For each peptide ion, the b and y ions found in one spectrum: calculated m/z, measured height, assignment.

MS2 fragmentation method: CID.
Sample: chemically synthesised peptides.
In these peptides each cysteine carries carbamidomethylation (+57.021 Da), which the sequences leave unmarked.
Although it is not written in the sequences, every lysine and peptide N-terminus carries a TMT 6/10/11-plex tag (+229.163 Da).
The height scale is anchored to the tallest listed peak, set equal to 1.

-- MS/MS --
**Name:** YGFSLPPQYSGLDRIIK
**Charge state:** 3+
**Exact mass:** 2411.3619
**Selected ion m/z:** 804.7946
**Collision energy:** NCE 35
376.276/0.75 <y1>|379.776/1.00 <y4++>|393.234/0.25 <b1>|450.255/0.25 <b2>|489.360/0.38 <y2>|565.858/0.12 <y8++>|597.323/0.25 <b3>|602.444/0.38 <y3>
647.390/0.25 <y9++>|684.355/0.75 <b4>|711.419/0.25 <y10++>|758.545/0.25 <y4>|759.946/0.62 <y11++>|797.440/0.62 <b5>|808.472/0.62 <y12++>|865.014/0.38 <y13++>
894.492/0.12 <b6>|905.970/0.38 <b14++>|908.530/0.50 <y14++>|962.512/0.25 <b15++>|982.064/0.25 <y15++>|1010.575/0.88 <y16++>|1019.054/0.38 <b16++>|1043.677/0.25 <y7>
1119.604/0.50 <b8>|1130.709/0.50 <y8>|1615.937/0.12 <y12>|1654.831/0.25 <b13>

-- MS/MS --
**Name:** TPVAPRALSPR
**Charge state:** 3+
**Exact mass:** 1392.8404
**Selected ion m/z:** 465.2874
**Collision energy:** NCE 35
175.119/0.12 <y1>|236.648/0.07 <y4++>|272.172/0.08 <y2>|331.218/0.39 <b1>|359.204/0.09 <y3>|398.743/0.12 <y7++>|426.269/0.36 <b6++>|428.271/0.03 <b2>
434.262/0.08 <y8++>|472.288/0.10 <y4>|483.796/0.03 <y9++>|518.329/0.18 <b8++>|527.339/0.49 <b3>|532.322/1.00 <y10++>|543.325/0.41 <y5>|561.845/0.76 <b9++>
598.376/0.57 <b4>|610.372/0.21 <b10++>|796.479/0.01 <y7>|851.530/0.04 <b6>

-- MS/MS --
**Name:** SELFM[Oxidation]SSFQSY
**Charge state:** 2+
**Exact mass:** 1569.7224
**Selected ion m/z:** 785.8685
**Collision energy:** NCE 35
269.113/0.20 <y2>|397.172/0.20 <y3>|446.245/0.10 <b2>|544.240/0.60 <y4>|559.329/0.40 <b3>|631.272/0.20 <y5>|706.397/0.70 <b4>|718.304/0.30 <y6>
853.433/0.70 <b5>|865.340/0.30 <y7>|940.465/0.40 <b6>|1012.408/0.30 <y8>|1027.497/0.90 <b7>|1174.565/1.00 <b8>|1302.624/0.60 <b9>

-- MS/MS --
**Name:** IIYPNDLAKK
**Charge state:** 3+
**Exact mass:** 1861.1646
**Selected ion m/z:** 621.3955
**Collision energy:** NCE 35
343.254/0.21 <b1>|367.270/0.04 <y2++>|376.276/0.09 <y1>|402.789/0.07 <y3++>|456.338/0.28 <b2>|459.331/1.00 <y4++>|516.845/0.06 <y5++>|573.866/0.02 <y6++>
703.924/0.36 <y8++>|733.534/0.05 <y2>|743.955/0.12 <b9++>|760.466/0.58 <y9++>|804.571/0.06 <y3>|830.497/0.02 <b5>|917.655/0.02 <y4>|945.524/0.38 <b6>
1058.608/0.02 <b7>|1129.646/0.01 <b8>|1146.725/0.01 <y6>|1243.777/0.04 <y7>

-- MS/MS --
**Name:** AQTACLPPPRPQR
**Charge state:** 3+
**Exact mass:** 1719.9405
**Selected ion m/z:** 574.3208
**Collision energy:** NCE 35
175.119/0.19 <y1>|301.207/0.24 <b1>|303.178/0.27 <y2>|327.196/0.14 <y5++>|375.722/0.14 <y6++>|400.230/0.22 <y3>|424.248/0.59 <y7++>|429.266/0.16 <b2>
480.791/0.08 <y8++>|530.314/0.30 <b3>|556.331/0.59 <y4>|560.806/0.38 <y9++>|596.324/0.11 <y10++>|601.351/0.46 <b4>|646.848/0.27 <y11++>|653.384/0.11 <y5>
661.366/0.22 <b10++>|709.892/0.11 <b11++>|710.878/0.41 <y12++>|750.437/0.30 <y6>|761.381/0.73 <b5>|773.922/1.00 <b12++>|847.490/0.38 <y7>|874.465/0.57 <b6>

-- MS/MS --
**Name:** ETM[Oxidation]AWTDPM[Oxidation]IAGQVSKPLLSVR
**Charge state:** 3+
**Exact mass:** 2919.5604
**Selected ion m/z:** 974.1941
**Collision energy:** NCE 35
684.440/0.13 <y6>|706.943/0.07 <y11++>|864.412/0.07 <b5>|921.048/1.00 <y15++>|1029.085/0.07 <y17++>|1080.487/0.80 <b7>|1119.071/0.13 <b16++>|1128.730/0.13 <y8>
1280.681/0.07 <b19++>|1281.685/0.07 <y21++>|1373.732/0.07 <b21++>

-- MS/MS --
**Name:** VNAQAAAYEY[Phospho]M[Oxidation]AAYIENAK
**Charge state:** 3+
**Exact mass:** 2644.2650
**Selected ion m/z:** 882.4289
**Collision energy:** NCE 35
329.239/0.01 <b1>|345.703/0.01 <y4++>|376.276/0.34 <y1>|402.245/0.02 <y5++>|443.282/0.02 <b2>|447.313/0.11 <y2>|483.777/0.05 <y6++>|514.319/0.06 <b3>
519.295/0.02 <y7++>|554.814/0.03 <y8++>|561.356/0.20 <y3>|628.331/0.05 <y9++>|642.377/0.07 <b4>|690.398/0.48 <y4>|713.414/0.12 <b5>|749.846/0.16 <y10++>
784.451/0.17 <b6>|803.482/0.43 <y5>|814.367/0.10 <y11++>|855.489/1.00 <b7>|895.899/0.07 <y12++>|931.418/0.07 <y13++>|966.546/0.26 <y6>|1002.455/0.07 <y15++>
1018.552/0.20 <b8>|1037.583/0.11 <y7>|1066.484/0.02 <y16++>|1102.003/0.03 <y17++>|1108.620/0.08 <y8>|1147.594/0.12 <b9>|1159.024/0.02 <y18++>|1255.655/0.01 <y9>
1390.624/0.07 <b10>|1537.660/0.01 <b11>|1608.697/0.06 <b12>|1679.734/0.03 <b13>

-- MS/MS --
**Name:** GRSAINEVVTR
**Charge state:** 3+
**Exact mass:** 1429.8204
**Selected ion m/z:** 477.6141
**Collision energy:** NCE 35
175.119/0.32 <y1>|222.150/0.20 <b2++>|265.666/0.13 <b3++>|276.167/0.12 <y2>|287.192/0.10 <b1>|301.185/0.09 <b4++>|302.177/0.02 <y5++>|357.727/0.09 <b5++>
359.198/0.02 <y6++>|375.235/0.47 <y3>|414.748/0.32 <b6++>|415.740/0.25 <y7++>|443.293/0.01 <b2>|479.269/0.23 <b7++>|494.775/0.06 <y9++>|528.804/1.00 <b8++>
572.825/0.01 <y10++>|578.338/0.91 <b9++>|601.362/0.12 <b4>|603.346/0.32 <y5>|628.862/0.79 <b10++>|714.446/0.04 <b5>|717.389/0.51 <y6>|828.489/0.03 <b6>
830.473/0.08 <y7>|901.510/0.09 <y8>|957.531/0.06 <b7>|988.542/0.06 <y9>|1056.600/0.07 <b8>

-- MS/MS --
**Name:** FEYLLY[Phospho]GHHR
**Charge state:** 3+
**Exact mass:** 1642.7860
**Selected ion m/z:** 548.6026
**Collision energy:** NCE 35
175.119/0.19 <y1>|225.122/0.08 <y3++>|253.633/0.10 <y4++>|312.178/0.36 <y2>|375.148/0.32 <y5++>|377.239/0.05 <b1>|431.690/0.58 <y6++>|449.237/0.13 <y3>
488.232/0.14 <y7++>|506.281/0.94 <b2>|569.763/0.10 <y8++>|634.285/0.03 <y9++>|666.815/0.35 <b8++>|669.345/0.82 <b3>|735.344/0.48 <b9++>|749.288/0.84 <y5>
782.429/1.00 <b4>|862.372/0.35 <y6>|895.513/0.40 <b5>|975.456/0.02 <y7>|1138.542/0.08 <b6>|1195.564/0.06 <b7>|1332.623/0.02 <b8>

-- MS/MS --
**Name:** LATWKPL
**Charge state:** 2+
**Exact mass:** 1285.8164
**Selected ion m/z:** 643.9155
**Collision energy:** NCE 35
229.155/0.02 <y2>|343.254/0.13 <b1>|386.750/0.02 <y4++>|414.291/0.12 <b2>|515.339/0.21 <b3>|529.842/1.00 <b5++>|578.368/0.03 <b6++>|586.413/0.07 <y3>
701.418/0.05 <b4>|772.492/0.07 <y4>|873.540/0.11 <y5>|944.577/0.14 <y6>|1058.676/0.04 <b5>